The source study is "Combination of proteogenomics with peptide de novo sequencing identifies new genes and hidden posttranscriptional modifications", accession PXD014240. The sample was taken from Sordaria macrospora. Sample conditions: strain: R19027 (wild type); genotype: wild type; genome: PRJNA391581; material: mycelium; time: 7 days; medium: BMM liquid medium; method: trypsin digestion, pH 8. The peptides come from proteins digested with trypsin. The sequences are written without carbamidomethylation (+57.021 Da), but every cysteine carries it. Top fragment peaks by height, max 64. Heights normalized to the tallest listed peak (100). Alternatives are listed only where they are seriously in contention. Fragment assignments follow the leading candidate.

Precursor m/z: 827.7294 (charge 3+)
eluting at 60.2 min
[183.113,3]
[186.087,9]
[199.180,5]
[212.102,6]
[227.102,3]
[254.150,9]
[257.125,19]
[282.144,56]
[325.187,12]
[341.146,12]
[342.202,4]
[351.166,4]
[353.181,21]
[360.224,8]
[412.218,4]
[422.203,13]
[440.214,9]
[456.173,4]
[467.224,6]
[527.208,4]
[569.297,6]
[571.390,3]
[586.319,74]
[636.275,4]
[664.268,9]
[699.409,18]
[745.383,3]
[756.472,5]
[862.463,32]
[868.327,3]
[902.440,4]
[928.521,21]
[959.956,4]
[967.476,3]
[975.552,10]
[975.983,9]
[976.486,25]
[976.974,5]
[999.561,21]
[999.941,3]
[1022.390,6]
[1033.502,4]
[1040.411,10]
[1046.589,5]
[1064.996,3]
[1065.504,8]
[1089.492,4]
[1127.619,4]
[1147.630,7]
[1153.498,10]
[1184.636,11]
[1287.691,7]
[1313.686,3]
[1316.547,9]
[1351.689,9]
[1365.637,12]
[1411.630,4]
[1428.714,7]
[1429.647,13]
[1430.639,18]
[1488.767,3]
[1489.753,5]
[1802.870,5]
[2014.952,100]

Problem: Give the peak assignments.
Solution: 183.11 -> a2, 186.09 -> int. AN, 212.10 -> int. NP, 227.10 -> int. PE, 254.15 -> a3, 257.13 -> int. AAN, 282.14 -> b3, 325.19 -> a4, 341.15 -> int. PEN, 353.18 -> b4, 360.22 -> y3, 440.21 -> int. PENV, 456.17 -> int. PDDQ, 467.22 -> b5, 527.21 -> int. PDDQA, 569.30 -> y5-NH3, 586.32 -> y5, 664.27 -> int. PDDQAH, 699.41 -> y6, 862.46 -> y7, 975.55 -> y8, 1046.59 -> y9, 1065.00 -> y19++, 1065.50 -> y19++ 13C, 1147.63 -> y10, 1287.69 -> y12-CH4SO, 1351.69 -> y12, 1802.87 -> y16, 2014.95 -> y18

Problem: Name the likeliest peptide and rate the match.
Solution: (pyro)-QVAANPDDQAHGM(ox)TAIYLPENVK (prob. 99%)